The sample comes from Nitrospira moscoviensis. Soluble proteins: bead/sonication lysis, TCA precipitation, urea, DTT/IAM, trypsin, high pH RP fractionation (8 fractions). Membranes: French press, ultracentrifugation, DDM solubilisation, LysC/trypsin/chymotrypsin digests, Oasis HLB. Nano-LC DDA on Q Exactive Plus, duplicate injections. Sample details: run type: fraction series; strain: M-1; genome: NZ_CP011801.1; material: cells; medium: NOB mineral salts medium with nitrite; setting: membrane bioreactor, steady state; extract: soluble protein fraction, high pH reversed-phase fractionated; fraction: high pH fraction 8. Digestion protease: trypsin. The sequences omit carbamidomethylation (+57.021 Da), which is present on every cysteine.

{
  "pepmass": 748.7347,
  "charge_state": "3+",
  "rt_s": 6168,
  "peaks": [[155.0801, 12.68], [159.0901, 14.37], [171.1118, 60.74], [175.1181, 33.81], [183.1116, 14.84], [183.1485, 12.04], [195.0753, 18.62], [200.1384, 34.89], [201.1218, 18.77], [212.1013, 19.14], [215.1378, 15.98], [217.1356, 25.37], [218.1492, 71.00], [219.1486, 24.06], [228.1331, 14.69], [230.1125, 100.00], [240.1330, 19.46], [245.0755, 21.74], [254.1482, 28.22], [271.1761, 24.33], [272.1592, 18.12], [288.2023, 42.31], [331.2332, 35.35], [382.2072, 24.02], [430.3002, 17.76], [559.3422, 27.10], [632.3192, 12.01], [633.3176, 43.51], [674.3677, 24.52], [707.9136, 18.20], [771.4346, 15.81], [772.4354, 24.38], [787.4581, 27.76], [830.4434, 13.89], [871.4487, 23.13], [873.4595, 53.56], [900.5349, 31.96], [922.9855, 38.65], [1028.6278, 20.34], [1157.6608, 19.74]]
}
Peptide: GLTQVSDEGSLEKLIDEVLAK (99%)
Modifications: none
Molecular formula: C97H166N24O36
Calculated monoisotopic mass: 2243.1897 Da
Mass error: -3.3 ppm
Matched intensity: 69%
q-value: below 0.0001
From protein: Aspartyl/glutamyl-tRNA(Asn/Gln) amidotransferase subunit B (gatB, A0A0K2GFU3)
Order not fixed by the main ion series: G1-L2, S6-D7, G9-L11, A20-K21
Matched peaks:
int TQ 230.1125
y2 218.1492
b2 171.1118
y16^2 873.4595
y17^2 922.9855
y3 331.2332
y2-H2O 200.1384
y8 900.5349
b3-H2O 254.1482
y7 787.4581
y5 559.3422
y6 674.3677
y14^2 772.4354
b4-H2O 382.2072
int DE 245.0755
y9 1028.6278
y10 1157.6608
int TQ-H2O 212.1013
y2-NH3 201.1218
y13^2 707.9136
b3 272.1592
y4 430.3002
int LT 215.1378
int QV 228.1331